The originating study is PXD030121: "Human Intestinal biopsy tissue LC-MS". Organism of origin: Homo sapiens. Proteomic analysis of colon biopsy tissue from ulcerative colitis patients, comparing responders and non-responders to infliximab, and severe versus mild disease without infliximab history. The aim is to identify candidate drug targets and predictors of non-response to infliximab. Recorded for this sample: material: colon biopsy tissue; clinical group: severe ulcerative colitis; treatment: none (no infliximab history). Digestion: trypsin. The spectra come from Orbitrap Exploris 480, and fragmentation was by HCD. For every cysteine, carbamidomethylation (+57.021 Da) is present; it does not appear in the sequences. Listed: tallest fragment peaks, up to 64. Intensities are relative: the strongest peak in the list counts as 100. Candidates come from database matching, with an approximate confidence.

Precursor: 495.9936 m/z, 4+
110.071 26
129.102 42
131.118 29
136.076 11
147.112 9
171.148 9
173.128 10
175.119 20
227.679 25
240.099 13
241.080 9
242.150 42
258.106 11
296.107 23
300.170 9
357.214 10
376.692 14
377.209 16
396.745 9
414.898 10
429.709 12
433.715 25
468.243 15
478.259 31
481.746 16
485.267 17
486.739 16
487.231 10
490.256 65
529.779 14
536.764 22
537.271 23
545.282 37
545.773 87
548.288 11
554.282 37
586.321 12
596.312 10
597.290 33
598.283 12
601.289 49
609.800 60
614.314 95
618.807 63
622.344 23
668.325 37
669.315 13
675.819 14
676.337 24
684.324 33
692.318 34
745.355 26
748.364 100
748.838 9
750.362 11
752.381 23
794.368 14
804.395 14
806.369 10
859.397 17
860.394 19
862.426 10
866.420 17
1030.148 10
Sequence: KLDQEMEQLNHHTTTR [secure, 99%]
Formula: C81H133N27O29S
Calculated monoisotopic mass: 1979.9483 Da
Explained intensity: 57%
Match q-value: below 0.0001
Fragment matches: y_1 (175.12), y_3 (377.21), y_4 (478.26), y_6 (752.38), y_6++ (376.69), y_7 (866.42), y_7++ (433.72), y_8++ (490.26), y_9++ (554.28), y_10++ (618.81), y_11++ (684.32), y_12++ (748.84), b_3 (357.21), b_4 (485.27), b_5 (614.31), b_6 (745.36), y_5-NH3 (598.28), y_8-NH3++ (481.75), y_9-H2O++ (545.28), y_9-NH3++ (545.77), y_10-H2O++ (609.80), y_11-NH3++ (675.82), b_4-NH3 (468.24), b_5-H2O (596.31), b_5-NH3 (597.29), b_13-NH3++ (794.37), a_5 (586.32), internal QE-H2O (240.10), internal QL (242.15), internal QE (258.11), immonium H (110.07)